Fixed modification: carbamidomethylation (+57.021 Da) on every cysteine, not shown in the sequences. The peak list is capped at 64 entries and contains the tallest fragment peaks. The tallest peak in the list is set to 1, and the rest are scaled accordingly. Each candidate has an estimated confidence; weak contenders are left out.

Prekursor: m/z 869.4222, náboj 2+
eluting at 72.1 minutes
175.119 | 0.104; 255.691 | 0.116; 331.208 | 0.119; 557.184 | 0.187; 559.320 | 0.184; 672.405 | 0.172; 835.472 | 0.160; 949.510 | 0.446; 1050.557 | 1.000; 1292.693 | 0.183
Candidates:
1. DDGGTEITNYIVEK[+27.9949]R [highly likely, 90%]
Calculated monoisotopic mass: 1736.8217 Da
Mass error: +4.7 ppm
Explained intensity: 96%
Cleavages seen: 8 of 14
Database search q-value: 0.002
Organism: Mus musculus
Stretches of unproven order: D1-T5, E6-I7, V12-E13
What each peak is: 175.119 is y1 | 331.208 is y2 | 557.184 is b6-H2O | 559.320 is y4 | 672.405 is y5 | 835.472 is y6 | 949.510 is y7 | 1050.557 is y8 | 1292.693 is y10

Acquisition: Organism of origin: Mus musculus. Digest: trypsin. Run on Q Exactive.